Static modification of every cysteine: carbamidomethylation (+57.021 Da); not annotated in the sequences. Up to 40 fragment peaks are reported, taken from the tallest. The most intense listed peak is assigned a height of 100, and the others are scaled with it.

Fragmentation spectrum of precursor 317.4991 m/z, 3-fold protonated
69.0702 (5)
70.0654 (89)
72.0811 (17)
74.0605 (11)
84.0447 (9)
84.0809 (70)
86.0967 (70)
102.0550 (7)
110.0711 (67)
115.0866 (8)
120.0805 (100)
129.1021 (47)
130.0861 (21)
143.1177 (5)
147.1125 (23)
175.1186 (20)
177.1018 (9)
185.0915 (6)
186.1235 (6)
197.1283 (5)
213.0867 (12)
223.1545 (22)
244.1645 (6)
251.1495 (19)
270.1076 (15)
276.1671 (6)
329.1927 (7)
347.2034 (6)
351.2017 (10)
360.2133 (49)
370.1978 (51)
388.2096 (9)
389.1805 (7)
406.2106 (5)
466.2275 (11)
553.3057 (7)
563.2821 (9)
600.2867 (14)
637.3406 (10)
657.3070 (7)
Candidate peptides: {"HIHPDGFK": "99%"}
Formula: C44H63N13O11
Calculated mass: 949.4770 Da
Precursor error: -1.6 ppm
Explained intensity: 83%
Cleavages seen: 6 of 7
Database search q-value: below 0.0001
Precursor neutral mass: 949.475 Da
Stretches of unproven order: H1-I2
Ions assigned:
69.0702 (5) unassigned
70.0654 (89) imm P
72.0811 (17) unassigned
74.0605 (11) y1²⁺
84.0447 (9) unassigned
84.0809 (70) imm K-NH3
86.0967 (70) imm L/I
102.0550 (7) unassigned
110.0711 (67) imm H
115.0866 (8) unassigned
120.0805 (100) imm F
129.1021 (47) y1-H2O
130.0861 (21) y1-NH3
143.1177 (5) unassigned
147.1125 (23) y1
175.1186 (20) unassigned
177.1018 (9) unassigned
185.0915 (6) internal PD-CO
186.1235 (6) unassigned
197.1283 (5) unassigned
213.0867 (12) internal PD
223.1545 (22) a2
244.1645 (6) unassigned
251.1495 (19) b2
270.1076 (15) internal PDG
276.1671 (6) unassigned
329.1927 (7) unassigned
347.2034 (6) unassigned
351.2017 (10) y3
360.2133 (49) a3
370.1978 (51) b3-H2O
388.2096 (9) b3
389.1805 (7) unassigned
406.2106 (5) unassigned
466.2275 (11) y4
553.3057 (7) unassigned
563.2821 (9) y5
600.2867 (14) b5
637.3406 (10) unassigned
657.3070 (7) b6

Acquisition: Sample origin: Schistosoma mansoni. Experimental condition: material: male posterior third (back end); time: adult, 45 days after mouse infection; sex: male. Protease: trypsin.